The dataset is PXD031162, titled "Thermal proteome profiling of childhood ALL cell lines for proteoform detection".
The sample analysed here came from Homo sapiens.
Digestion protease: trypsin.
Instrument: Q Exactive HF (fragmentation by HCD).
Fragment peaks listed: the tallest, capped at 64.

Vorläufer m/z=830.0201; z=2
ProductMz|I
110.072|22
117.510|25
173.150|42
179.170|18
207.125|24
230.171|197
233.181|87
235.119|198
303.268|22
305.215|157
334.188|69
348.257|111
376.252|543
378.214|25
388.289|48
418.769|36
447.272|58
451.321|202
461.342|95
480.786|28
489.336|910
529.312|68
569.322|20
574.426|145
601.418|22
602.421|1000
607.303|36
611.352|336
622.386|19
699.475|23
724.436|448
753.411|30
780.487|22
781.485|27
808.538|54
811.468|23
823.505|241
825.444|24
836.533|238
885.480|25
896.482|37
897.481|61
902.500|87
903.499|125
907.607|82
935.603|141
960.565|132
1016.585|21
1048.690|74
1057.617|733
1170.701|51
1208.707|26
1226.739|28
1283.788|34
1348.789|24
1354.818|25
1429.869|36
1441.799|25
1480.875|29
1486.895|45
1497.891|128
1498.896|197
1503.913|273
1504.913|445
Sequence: [TMTpro]-ALLPHVLC[Carbamidomethyl]K[TMTpro] (confident, 99%)
Formula: C64[13C]14H133N15[15N]4O17S
Backbone bonds with an ion: 8 of 8
From protein: Heterogeneous nuclear ribonucleoprotein U-like protein 2 (HNRNPUL2, Q1KMD3)
Protein positions: 398-406
Observed mass: 1658.026 Da
What each peak is:
H immonium 110.07
int(PH-CO) 207.13
int(PH) 235.12
tag ion 305.22
int(PHV) 334.19
a1+ 348.26
b1+ 376.25
b5++ 418.77
int(LPHV) 447.27
y1+ 451.32
a2+ 461.34
y5++ 480.79
b2+ 489.34
y6++ 529.31
a3+ 574.43
b3+ 602.42
int(PHVLC[Carbamidomethyl]) 607.30
y2+ 611.35
b4+ 699.48
y3+ 724.44
a5+ 808.54
y4+ 823.51
b5+ 836.53
a6+ 907.61
b6+ 935.60
y5+ 960.57
b7+ 1048.69
y6+ 1057.62
y7+ 1170.70
b8+ 1208.71
y8+ 1283.79